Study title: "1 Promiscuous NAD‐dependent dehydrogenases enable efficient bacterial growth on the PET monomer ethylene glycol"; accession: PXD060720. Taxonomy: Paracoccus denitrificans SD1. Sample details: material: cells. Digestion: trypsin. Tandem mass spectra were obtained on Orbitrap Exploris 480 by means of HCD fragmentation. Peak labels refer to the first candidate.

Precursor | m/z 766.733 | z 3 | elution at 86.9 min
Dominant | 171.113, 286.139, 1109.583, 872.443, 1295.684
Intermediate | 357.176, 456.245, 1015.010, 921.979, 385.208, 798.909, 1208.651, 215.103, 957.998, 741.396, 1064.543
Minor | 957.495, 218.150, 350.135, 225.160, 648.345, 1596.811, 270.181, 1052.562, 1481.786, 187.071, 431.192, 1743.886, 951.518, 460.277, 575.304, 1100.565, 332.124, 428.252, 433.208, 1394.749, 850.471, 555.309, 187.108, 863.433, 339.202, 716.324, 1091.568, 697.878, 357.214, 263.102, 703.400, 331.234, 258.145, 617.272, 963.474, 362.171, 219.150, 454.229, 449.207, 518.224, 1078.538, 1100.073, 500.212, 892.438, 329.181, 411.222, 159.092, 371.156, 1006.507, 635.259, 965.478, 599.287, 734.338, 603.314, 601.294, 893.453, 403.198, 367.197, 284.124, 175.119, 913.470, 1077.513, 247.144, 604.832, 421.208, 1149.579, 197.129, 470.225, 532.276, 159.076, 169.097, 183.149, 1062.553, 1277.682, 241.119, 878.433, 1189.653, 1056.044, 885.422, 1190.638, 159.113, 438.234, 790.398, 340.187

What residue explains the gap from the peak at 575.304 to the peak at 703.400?
The observed gap, 128.096, agrees with the residue mass of lysine (K), 128.095.

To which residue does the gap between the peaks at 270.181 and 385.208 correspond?
The observed gap, 115.027, agrees with the residue mass of aspartate (D), 115.027.

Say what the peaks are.
y2 +AK at 218.150, y3 +L at 331.234, y4 +E at 460.277, y5 +D at 575.304, y6 +K at 703.400, y7 +F at 850.471, y8 +T at 951.518, y9 +T at 1052.562, y10 +G at 1109.583, y11 +V at 1208.651, y11(2+) at 604.832, y12 +S at 1295.684, y12(2+) at 648.345, y13 +V at 1394.749, y13(2+) at 697.878, y14 +S at 1481.786, y14(2+) at 741.396, y15 +D at 1596.811, y15(2+) at 798.909, y16 +F at 1743.886, y16(2+) at 872.443, y17(2+) +V at 921.979, y18(2+) +A at 957.495, y19(2+) +D at 1015.010, y20(2+) +V at 1064.543, b2 +VA at 171.113, b3 +V at 270.181, b4 +D at 385.208, b5 +A at 456.245, b6 +V at 555.309, y10-H2O at 1091.568, y11-H2O at 1190.638, y12-H2O at 1277.682, y15-NH3(2+) at 790.398, y16-H2O(2+) at 863.433, y17-NH3(2+) at 913.470, b4-H2O at 367.197, b5-H2O at 438.234, a4 at 357.214, a5 at 428.252, int. GT at 159.076, int. SV-CO at 159.113, int. SV-H2O at 169.097, int. DA at 187.071, int. SV at 187.108, int. VD at 215.103, int. VF-CO at 219.150, int. VF at 247.144, int. VGT at 258.145, int. FD at 263.102, int. AVD at 286.139, int. FDS-H2O at 332.124, int. FDS at 350.135, int. AVDA at 357.176, int. VFD at 362.171, int. DAVF at 433.208, y18(2+) 13C at 957.998

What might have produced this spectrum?
1. VAVDAVFDSVSVGTTFKDELAK [99%]

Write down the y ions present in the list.
y2, y3, y4, y5, y6, y7, y8, y9, y10, y11, y12, y13, y14, y15, y16, y17, y18, y19 and y20.